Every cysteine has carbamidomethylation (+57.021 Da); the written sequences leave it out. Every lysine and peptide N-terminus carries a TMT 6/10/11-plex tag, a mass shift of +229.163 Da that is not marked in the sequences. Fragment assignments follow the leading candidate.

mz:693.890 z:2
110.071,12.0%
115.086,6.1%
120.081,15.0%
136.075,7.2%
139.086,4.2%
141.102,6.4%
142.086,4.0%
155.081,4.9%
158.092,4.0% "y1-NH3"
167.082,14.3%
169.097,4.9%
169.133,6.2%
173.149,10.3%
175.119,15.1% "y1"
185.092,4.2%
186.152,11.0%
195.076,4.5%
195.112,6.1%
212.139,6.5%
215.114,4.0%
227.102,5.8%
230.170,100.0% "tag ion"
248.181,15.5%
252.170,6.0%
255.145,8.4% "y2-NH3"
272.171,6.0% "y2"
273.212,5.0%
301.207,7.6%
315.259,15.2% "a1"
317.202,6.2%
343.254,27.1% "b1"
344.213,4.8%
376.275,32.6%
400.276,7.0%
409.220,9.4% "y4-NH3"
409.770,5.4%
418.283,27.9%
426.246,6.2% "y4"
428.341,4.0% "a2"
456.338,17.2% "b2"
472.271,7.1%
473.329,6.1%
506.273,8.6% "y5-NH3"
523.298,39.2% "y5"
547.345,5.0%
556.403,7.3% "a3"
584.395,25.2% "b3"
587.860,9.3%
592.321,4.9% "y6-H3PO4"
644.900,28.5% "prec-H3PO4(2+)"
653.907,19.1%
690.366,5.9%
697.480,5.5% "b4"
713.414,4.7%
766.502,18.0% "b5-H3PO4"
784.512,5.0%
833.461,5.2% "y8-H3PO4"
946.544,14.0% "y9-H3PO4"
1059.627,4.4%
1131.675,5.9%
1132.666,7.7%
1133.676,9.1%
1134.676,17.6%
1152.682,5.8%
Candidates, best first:
1. ILQLS(ph)PPGPR (confident)
Modified residues: phosphorylation on S5
Formula: C57[13C]4H105N15[15N]O18P
Monoisotopic mass: 1385.7635 Da
Intensity explained: 50%
Bond coverage: 8 of 9
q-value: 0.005
Protein: Formin-binding protein 4 (FNBP4, Q8N3X1)
Location: 14-23
Taxon: Homo sapiens
Precursor neutral mass: 1385.765 Da
Order not fixed by the main ion series: P7-G8

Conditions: Taxonomy: Homo sapiens. Conditions of this sample: strain: HuCCT1; material: biliary tract cancer cells; extract: IMAC phosphopeptide enrichment. Enzyme: trypsin. The mass spectrometer used for acquisition was Q Exactive.